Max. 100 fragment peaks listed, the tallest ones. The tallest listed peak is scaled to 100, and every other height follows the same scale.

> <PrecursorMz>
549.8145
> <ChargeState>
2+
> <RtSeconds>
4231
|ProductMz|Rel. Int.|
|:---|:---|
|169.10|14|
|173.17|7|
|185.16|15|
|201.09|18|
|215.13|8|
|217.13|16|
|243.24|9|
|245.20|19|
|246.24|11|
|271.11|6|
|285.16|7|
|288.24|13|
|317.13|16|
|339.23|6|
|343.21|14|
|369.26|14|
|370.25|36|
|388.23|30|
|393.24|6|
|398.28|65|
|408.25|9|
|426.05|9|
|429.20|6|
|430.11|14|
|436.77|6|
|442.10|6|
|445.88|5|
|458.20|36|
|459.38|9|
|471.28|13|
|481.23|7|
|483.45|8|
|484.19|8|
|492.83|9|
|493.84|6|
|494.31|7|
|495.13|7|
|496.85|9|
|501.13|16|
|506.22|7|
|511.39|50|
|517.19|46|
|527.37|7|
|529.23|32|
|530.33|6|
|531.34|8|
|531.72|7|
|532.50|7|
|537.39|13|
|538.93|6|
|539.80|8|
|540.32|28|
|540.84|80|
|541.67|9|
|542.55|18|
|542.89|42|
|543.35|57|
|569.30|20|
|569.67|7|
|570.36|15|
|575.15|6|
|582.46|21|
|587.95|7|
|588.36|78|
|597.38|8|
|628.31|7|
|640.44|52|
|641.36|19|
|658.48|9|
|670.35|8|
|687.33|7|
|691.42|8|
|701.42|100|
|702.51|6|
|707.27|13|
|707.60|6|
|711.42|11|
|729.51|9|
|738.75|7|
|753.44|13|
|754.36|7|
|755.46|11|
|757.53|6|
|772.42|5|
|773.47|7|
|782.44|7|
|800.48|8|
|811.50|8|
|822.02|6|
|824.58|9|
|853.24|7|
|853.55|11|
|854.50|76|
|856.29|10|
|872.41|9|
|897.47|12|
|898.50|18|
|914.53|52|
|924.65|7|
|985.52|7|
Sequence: ALGGVLAEAAAR 99%
Mods: none | Formula: C47H83N15O15 | Monoisotopic mass: 1097.6193 Da | Explained intensity: 41% | Bond coverage: 9 of 11 | Source protein: Fe2OG dioxygenase domain-containing protein (AB1Y20_015595, A0AB34JX83) | Taxon: Prymnesium parvum
Interpreted peaks: 317.13 = y3 +AAR, 388.23 = y4 +A, 517.19 = y5 +E, 588.36 = y6 +A, 701.42 = y7 +L, 800.48 = y8 +V, 914.53 = y10 +GG, 458.20 = y10 2+, 185.16 = b2 +AL, 398.28 = b5 +GGV, 511.39 = b6 +L, 582.46 = b7 +A, 711.42 = b8 +E, 853.55 = b10 +AA, 924.65 = b11 +A, 897.47 = y10-NH3, 271.11 = a4, 370.25 = y4-H2O or a5, 540.84 = precursor-H2O 2+, 702.51 = y7 13C

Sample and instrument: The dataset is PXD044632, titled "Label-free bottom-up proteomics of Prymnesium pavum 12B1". The sample originates from Prymnesium parvum. Experimental condition: strain: 12B1; material: lyophilized cell pellet; extract: tryptic peptides (urea/SDS lysate). Proteins were proteolysed with trypsin. Measured on Orbitrap Fusion (CID). The fragment scans are low resolution (about ±0.5 m/z).